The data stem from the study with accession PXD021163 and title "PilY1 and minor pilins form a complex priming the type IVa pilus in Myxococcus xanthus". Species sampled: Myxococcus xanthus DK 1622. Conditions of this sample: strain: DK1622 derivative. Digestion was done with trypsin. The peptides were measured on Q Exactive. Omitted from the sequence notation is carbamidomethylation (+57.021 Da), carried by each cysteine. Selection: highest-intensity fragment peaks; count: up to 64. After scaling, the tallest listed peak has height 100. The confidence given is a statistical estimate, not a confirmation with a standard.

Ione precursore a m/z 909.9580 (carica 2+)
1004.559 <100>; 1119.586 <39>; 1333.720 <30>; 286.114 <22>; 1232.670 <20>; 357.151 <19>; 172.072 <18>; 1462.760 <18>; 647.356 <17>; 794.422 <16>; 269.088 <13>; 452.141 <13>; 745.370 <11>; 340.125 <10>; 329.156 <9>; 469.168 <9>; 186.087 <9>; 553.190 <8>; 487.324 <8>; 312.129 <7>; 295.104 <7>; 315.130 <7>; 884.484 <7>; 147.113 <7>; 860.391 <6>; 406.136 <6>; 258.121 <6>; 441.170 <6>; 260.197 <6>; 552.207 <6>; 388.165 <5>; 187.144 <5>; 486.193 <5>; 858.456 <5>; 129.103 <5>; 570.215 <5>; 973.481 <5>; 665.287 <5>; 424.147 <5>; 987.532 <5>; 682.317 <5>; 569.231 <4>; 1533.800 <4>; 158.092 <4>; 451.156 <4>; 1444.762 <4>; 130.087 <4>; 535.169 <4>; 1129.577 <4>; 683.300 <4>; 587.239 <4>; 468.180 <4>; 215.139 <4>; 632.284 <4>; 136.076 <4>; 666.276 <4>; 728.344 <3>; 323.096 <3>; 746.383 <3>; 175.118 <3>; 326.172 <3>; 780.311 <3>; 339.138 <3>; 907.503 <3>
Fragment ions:
129.103,y1-H2O
130.087,y1-NH3
147.113,y1
158.092,internal NA-CO
172.072,b2
186.087,internal NA
187.144,internal TL-CO
215.139,internal TL
258.121,a3
260.197,y2
269.088,b3-NH3
286.114,b3
315.130,internal NAE
326.172,internal LDP
329.156,a4
339.138,b4-H2O
340.125,b4-NH3
357.151,b4
388.165,internal CNL
468.180,b5-H2O
469.168,b5-NH3
486.193,b5
487.324,y4
569.231,b6-H2O
570.215,b6-NH3
587.239,b6
632.284,internal PLFCN
647.356,y5
682.317,b7-H2O
683.300,b7-NH3
745.370,internal PLFCNL
794.422,y6
907.503,y7
987.532,y8-NH3
1004.559,y8
1119.586,y9
1232.670,y10
1333.720,y11
1444.762,y12-H2O
1462.760,y12
1533.800,y13
What it could be: {"GNNAETLDPLFCNLLK": 0.99}
Mods: only the fixed ones | Theoretical neutral mass: 1817.8982 Da | Precursor mass error: +1.8 ppm | Intensity explained: 80% | Bonds covered: 13 of 15 | Taxon: Myxococcus xanthus | Observed mass: 1817.901 Da | Residues the ladder does not order: G1-N2, N13-L14